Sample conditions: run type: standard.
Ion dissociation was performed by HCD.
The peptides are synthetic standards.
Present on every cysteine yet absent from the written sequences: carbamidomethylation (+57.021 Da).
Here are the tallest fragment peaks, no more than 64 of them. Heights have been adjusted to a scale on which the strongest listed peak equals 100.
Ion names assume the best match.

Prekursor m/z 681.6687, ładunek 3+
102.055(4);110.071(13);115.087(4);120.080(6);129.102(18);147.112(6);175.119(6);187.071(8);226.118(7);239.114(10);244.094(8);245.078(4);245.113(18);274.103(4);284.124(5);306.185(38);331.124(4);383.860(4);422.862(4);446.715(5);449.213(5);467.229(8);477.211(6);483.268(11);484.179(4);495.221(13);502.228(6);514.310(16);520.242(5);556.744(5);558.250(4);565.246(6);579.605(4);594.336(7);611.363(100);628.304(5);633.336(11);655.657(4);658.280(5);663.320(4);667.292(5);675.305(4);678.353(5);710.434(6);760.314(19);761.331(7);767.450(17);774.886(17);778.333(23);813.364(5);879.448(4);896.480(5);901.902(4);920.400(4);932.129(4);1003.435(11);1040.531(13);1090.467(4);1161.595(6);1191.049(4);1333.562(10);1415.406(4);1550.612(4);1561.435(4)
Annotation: 147.112 y1 +K, 514.310 y4 +PNR, 611.363 y5 +P, 306.185 y5^2, 710.434 y6 +V, 767.450 y7 +G, 896.480 y8 +E, 1040.531 y10 +SG, 633.336 y12^2 +PQ, 774.886 y15^2 +PAD, 245.078 b2 +ED, 495.221 b4 +LH, 663.320 b6 +PA, 778.333 b7 +D, 1003.435 b9 +PQ, 502.228 b9^2, 1090.467 b10 +S, 1333.562 b13 +GEG, 667.292 b13^2, 129.102 y1-H2O, 594.336 y5-NH3, 477.211 b4-H2O, 760.314 b7-H2O, 565.246 b11-H2O^2, 658.280 b13-H2O^2, 102.055 a1, 187.071 int AD, 226.118 int PQ, 244.094 int GEG, 274.103 int SGE, 284.124 int PAD, 331.124 int SGEG, 110.071 Imm-H
Peptide: EDLHPADPQSGEGVPPNRK
Certainty: 99%
Modified residues: none | Backbone bonds with an ion: 12 of 18 | Measured neutral mass: 2041.984 Da | Residues whose order the peaks leave open: E1-D2, L3-H4, P5-A6, P8-Q9, P16-R18